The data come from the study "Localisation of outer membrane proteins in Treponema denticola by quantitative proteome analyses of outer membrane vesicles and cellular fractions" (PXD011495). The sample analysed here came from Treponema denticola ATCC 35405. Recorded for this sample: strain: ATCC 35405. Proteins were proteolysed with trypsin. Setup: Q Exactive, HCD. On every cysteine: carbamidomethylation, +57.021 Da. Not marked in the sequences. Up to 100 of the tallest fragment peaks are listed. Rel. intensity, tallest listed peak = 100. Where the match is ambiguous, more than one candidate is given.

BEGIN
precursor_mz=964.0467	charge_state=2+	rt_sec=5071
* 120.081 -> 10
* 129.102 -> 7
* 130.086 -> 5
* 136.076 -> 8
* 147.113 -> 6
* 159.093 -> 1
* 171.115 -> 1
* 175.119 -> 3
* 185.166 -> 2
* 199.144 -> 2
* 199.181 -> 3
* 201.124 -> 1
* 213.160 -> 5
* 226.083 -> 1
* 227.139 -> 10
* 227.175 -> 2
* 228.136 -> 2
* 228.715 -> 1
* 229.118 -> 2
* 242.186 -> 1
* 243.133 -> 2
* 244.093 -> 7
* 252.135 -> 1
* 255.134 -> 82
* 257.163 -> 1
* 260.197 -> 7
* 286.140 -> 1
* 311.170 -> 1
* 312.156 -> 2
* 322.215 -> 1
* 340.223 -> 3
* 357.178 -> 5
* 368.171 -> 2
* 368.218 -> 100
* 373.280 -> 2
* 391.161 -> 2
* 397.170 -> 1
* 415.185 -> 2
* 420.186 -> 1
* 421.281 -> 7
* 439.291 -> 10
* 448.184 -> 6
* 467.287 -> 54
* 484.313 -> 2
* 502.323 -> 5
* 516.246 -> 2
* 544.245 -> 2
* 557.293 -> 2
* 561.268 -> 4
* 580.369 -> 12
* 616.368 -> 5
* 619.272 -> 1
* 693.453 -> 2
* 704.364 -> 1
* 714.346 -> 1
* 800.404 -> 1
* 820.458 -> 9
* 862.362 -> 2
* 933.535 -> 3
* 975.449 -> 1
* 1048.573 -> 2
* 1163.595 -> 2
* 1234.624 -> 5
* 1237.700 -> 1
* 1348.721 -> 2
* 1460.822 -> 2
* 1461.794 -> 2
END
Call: (+26)-IDLVLLADDLGFNEIIK, 90%
Modifications: an acetaldehyde adduct on the N-terminus; Theoretical neutral mass: 1926.0714 Da; Precursor error: +3.9 ppm; Intensity explained: 86%; Backbone bonds with an ion: 14 of 16; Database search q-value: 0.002; Protein's organism: Treponema denticola; Residues whose order the peaks leave open: I1-D2, G11-F12
Marked peaks:
147.113,y1
260.197,y2
373.280,y3
502.323,y4
616.368,y5
820.458,y7
933.535,y8
1048.573,y9
1163.595,y10
1234.624,y11
255.134,b2
368.218,b3
467.287,b4
580.369,b5
693.453,b6
129.102,y1-H2O
130.086,y1-NH3
242.186,y2-H2O
484.313,y4-H2O
227.139,a2
340.223,a3
439.291,a4
171.115,internal LG
185.166,internal LV-CO
199.181,internal LL-CO
201.124,internal DL-CO
213.160,internal LV
226.083,internal NE-H2O
227.175,internal LL
229.118,internal DL
243.133,internal EI
244.093,internal NE
286.140,internal DLG
357.178,internal NEI
391.161,internal FNE
415.185,internal LADD
448.184,internal GFNE
120.081,imm F